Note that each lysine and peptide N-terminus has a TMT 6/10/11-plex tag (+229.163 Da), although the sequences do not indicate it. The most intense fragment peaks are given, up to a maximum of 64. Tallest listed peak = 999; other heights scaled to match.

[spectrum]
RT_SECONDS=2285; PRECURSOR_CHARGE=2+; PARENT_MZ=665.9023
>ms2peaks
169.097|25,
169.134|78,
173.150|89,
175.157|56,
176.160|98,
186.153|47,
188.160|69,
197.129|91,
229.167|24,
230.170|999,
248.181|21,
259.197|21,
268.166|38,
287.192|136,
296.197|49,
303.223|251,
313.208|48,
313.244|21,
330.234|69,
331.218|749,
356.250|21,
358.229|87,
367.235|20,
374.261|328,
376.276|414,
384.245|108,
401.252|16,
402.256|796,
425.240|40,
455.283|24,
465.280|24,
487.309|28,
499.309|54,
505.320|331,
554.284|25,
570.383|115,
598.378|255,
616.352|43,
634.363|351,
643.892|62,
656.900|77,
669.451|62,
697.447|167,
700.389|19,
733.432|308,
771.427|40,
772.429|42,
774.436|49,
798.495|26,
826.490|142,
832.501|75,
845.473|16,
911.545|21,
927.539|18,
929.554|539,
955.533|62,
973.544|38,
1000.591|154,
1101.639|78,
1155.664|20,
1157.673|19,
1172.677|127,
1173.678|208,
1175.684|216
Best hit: TAPVVEEK - 0.99
Monoisotopic mass: 1329.7910 Da | Precursor error: -0.7 ppm | Intensity explained: 79% | Backbone bonds with an ion: 7 of 7 | Observed mass: 1329.790 Da | Residues whose order the peaks leave open: none
Fragment annotation: {"169.097": "int. AP", "169.134": "int. PV-CO", "197.129": "int. PV", "230.170": "tag ion", "268.166": "int. APV", "296.197": "int. PVV", "303.223": "a1", "331.218": "b1", "367.235": "int. APVV", "374.261": "a2", "376.276": "y1", "384.245": "b2-H2O", "402.256": "b2", "425.240": "int. PVVE", "465.280": "y6(2+)", "487.309": "y2-H2O", "499.309": "b3", "505.320": "y2", "554.284": "int. PVVEE", "570.383": "a4", "598.378": "b4", "616.352": "y3-H2O", "634.363": "y3", "656.900": "p-H2O(2+)", "669.451": "a5", "697.447": "b5", "733.432": "y4", "798.495": "a6", "826.490": "b6", "832.501": "y5", "911.545": "y6-H2O", "927.539": "a7", "929.554": "y6", "955.533": "b7", "1000.591": "y7"}

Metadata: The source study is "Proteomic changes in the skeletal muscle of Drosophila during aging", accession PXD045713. This sample is of Drosophila melanogaster origin. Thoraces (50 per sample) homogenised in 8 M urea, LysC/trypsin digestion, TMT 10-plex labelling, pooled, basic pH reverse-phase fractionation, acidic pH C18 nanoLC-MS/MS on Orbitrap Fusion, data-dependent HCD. Recorded for this sample: run type: fraction series; strain: w1118; material: thorax (skeletal muscle), male; mixed conditions: age 1 week and 8 weeks; fraction: 8. Protease: trypsin. Instrument = Orbitrap Fusion; fragmentation = HCD.